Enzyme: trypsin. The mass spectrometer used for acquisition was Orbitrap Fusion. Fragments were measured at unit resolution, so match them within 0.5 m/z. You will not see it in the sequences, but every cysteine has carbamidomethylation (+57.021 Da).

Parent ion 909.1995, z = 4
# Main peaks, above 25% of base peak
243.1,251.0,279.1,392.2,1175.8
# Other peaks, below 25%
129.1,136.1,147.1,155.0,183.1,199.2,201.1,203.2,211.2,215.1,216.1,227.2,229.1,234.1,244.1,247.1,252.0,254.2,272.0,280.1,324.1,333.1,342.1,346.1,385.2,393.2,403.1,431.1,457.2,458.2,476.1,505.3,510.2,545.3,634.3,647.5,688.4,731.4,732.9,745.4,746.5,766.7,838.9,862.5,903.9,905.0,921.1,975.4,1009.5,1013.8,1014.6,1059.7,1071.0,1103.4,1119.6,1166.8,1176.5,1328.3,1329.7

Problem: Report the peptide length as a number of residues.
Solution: Residue count: 32.

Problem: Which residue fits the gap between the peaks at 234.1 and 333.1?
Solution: Delta = 99.0; match: valine (V) (residue mass 99.1).

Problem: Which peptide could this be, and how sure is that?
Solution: DYIIEVMDSSMPLIGEHVEEDKQLMADLVVSK
Match confidence: 99%

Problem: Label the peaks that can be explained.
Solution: 147.1 is y1 | 234.1 is y2 | 333.1 is y3 | 545.3 is y5 | 731.4 is y7 | 862.5 is y8 | 975.4 is y9 | 921.1 is y16(2+) | 1175.8 is y21(2+) | 1328.3 is y24(2+) | 279.1 is b2 | 392.2 is b3 | 505.3 is b4 | 634.3 is b5 | 129.1 is y1-18 | 1329.7 is y12-17 | 1166.8 is y21-18(2+) | 251.0 is a2 | 1071.0 is y19(2+) or b19-18(2+) | 136.1 is imm(Y) | 393.2 is b3 M+1

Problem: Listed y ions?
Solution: y1, y2, y3, y5, y7, y8, y9, y16, y21 and y24.